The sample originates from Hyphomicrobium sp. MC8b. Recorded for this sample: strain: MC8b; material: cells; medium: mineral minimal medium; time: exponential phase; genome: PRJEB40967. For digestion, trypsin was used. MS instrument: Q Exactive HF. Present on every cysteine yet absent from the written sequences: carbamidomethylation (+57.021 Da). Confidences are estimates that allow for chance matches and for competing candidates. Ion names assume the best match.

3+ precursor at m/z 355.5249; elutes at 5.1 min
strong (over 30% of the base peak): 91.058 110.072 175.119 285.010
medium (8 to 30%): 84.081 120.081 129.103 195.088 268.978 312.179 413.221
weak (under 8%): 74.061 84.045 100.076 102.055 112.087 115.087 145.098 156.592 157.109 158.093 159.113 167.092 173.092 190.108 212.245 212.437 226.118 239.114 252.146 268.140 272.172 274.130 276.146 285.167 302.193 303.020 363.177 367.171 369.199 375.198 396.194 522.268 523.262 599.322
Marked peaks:
175.119 y1
312.179 y2
156.592 y2++
413.221 y3
599.322 y5
173.092 b2
367.171 b4
157.109 y1-H2O
158.093 y1-NH3
396.194 y3-NH3
369.199 y7-H2O++
268.140 b6-H2O++
145.098 a2
74.061 imm. T
110.072 imm. H
112.087 imm. R-NH3
Leading candidate: ATHGVSVTHR
Confidence in the match: near certain, 99%
Competing matches: none
Chemical formula: C44H73N17O14
Intensity explained: 30%
Bond coverage: 6 of 9